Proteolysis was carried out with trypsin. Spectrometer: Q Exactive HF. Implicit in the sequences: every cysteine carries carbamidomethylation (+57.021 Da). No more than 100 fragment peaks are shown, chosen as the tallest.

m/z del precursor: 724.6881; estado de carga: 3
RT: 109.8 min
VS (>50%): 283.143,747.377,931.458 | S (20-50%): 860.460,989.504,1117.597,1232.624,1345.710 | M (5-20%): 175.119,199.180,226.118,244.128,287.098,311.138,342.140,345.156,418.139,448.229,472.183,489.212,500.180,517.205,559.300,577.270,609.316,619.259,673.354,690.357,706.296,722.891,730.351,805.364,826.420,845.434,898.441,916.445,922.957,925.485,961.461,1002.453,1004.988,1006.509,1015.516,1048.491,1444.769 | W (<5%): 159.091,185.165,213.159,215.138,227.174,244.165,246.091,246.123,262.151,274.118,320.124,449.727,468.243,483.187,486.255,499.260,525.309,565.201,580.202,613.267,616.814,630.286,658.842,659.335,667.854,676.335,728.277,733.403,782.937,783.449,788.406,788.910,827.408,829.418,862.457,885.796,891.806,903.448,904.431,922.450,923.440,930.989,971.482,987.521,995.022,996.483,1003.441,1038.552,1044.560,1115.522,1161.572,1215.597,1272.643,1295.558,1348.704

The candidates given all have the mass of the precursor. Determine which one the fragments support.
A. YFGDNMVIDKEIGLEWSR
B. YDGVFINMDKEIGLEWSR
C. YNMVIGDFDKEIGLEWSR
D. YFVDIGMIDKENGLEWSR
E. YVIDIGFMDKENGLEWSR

Answer: A

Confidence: firm, 99%
Marked peaks: a2 283.143, y16++ 931.458, y6 747.377, y11 1345.710, y10 1232.624, y7 860.460, y8 989.504, y9 1117.597, y17++ 1004.988, y3 448.229, b2 311.138, y4 577.270, internal GDNM 418.139, y12 1444.769, internal GDN 287.098, y14++ 845.434, y5 690.357, y12++ 722.891, y11++ 673.354, y1 175.119, internal DK 244.128, y16-H2O++ isotope 922.957, internal NMV 345.156, y9++ 559.300, y6-NH3 730.351, y17-NH3++ 996.483, y13++ isotope 788.910, y2 262.151, internal NM 246.091, imm(W) 159.091, y13++ 788.406, internal VI-CO 185.165, y10++ 616.814, y16-H2O++ 922.450, y8-H2O++ 486.255, b6 728.277, b4 483.187, internal VI 213.159, internal FGD 320.124, internal WS-CO 246.123, internal WS 274.118, b11-NH3 1295.558, b5-NH3 580.202, y10-NH3 1215.597